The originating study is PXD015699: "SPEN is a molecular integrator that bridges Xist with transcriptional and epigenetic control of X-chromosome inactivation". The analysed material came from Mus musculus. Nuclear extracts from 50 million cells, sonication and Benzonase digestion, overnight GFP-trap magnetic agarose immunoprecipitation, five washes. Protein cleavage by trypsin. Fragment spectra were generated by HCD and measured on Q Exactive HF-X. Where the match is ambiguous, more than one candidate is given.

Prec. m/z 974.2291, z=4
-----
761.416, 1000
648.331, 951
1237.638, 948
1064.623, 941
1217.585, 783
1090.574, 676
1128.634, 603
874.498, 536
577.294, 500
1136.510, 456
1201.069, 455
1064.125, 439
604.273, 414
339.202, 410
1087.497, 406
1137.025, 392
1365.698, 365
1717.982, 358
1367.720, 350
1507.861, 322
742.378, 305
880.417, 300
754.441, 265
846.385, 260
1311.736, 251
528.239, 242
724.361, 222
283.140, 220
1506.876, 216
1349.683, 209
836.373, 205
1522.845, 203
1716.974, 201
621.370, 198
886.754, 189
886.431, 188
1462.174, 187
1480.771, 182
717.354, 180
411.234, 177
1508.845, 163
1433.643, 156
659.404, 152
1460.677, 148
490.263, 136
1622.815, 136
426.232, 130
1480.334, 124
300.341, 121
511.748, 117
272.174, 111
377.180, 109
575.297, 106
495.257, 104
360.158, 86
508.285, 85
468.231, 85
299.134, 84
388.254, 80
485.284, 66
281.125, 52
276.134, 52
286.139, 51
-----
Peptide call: MLDSTQDQTRQETHSLTEAVEKQFDTLLASLDSR (fairly high)
PTMs: none
Formula: C162H265N47O62S
Monoisotopic mass: 3892.8749 Da
Explained intensity: 33%
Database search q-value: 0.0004
Organism: Mus musculus
Precursor neutral mass: 3892.887 Da
Order not fixed by the main ion series: M1-D3, S4-E12, T13-H14, S15-V20, E21-K22, D25-T26, D32-R34
Marked peaks:
- 360.158: b3
- 377.180: y3
- 490.263: y4
- 577.294: y5
- 648.331: y6
- 761.416: y7
- 836.373: b14++
- 874.498: y8
- 886.431: b23+++
- 1090.574: y10
- 1237.638: y11
- 1365.698: y12
- 1433.643: b12
- 1622.815: y14